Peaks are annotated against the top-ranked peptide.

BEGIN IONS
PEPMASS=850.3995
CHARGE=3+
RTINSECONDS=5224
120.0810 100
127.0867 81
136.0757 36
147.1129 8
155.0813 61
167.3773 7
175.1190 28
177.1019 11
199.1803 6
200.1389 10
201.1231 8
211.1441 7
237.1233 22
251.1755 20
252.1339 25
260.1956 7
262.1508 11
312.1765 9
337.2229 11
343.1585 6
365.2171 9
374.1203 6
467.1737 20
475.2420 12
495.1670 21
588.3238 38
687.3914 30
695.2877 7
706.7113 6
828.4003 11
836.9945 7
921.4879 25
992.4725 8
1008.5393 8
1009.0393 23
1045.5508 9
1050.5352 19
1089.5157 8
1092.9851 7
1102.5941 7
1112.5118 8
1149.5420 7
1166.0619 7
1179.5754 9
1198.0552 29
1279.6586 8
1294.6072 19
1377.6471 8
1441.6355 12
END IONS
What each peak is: y1 = 175.12, y2 = 312.18, y3 = 475.24, y4 = 588.32, y5 = 687.39, y7 = 921.49, y8 = 1050.54, y9 = 1179.58, y10 = 1294.61, y11 = 1441.64, y18++ = 1092.99, y20++ = 1198.06, b2 = 155.08, b3 = 252.13, b4 = 365.22, y11-CH4SO = 1377.65, y20-CH4SO++ = 1166.06, a2 = 127.09, a4 = 337.22, LS internal = 201.12, PL internal = 211.14, DEE internal = 374.12, immonium Y = 136.08
Candidate: GPPLSEGEELVM(+15.99)DEEAYVLYHR
Est. probability: 99%
Formula: C112H169N27O39S; Theoretical neutral mass: 2548.1792 Da; Matched intensity: 58%; Precursor neutral mass: 2548.177 Da; Residues whose order the peaks leave open: G1-P2, S5-V11, A16-Y17

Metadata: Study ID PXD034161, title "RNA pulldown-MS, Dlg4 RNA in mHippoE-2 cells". Organism of origin: Mus musculus. Sample conditions: strain: mHippoE-2; material: hippocampal cell line lysate; extract: RNA pulldown, streptavidin-agarose, biotin elution. Digestion: trypsin. The measurements were made on Q Exactive HF.